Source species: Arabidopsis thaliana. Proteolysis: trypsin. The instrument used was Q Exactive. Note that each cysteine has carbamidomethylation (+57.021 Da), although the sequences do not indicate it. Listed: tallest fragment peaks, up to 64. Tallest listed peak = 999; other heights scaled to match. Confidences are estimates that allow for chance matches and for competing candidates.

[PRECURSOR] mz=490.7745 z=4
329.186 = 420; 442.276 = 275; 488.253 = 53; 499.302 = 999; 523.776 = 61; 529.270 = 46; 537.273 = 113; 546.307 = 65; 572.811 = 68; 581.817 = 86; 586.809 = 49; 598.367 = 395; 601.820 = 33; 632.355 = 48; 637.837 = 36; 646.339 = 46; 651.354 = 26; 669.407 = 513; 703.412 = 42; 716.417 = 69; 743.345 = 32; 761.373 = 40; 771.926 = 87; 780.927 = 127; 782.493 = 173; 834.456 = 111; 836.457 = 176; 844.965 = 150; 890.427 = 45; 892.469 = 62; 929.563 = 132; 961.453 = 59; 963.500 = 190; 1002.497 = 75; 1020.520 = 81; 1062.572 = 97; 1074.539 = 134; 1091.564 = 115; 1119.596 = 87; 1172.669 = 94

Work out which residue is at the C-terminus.
Residue: arginine (R).

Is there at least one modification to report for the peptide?
Negative.

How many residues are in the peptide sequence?
18 residues.

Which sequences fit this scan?
ATVQEMKDKFIAVGLGPR [0.99]

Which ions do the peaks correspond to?
int(TVQ) = 329.19; y4 = 442.28; y5 = 499.30; b5 = 529.27; y6 = 598.37; b11-NH3++ = 637.84; b11++ = 646.34; y7 = 669.41; y13++ = 716.42; y14-H2O++ = 771.93; y14++ = 780.93; y8 = 782.49; b16-NH3++ = 836.46; b16++ = 844.97; y9 = 929.56; y11 = 1172.67

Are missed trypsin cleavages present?
2, located after K7 and K9.

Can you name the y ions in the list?
y4, y5, y6, y7, y8, y9, y11, y13 and y14.

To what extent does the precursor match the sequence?
With a calculated m/z of 490.7726, the error comes to +3.9 ppm.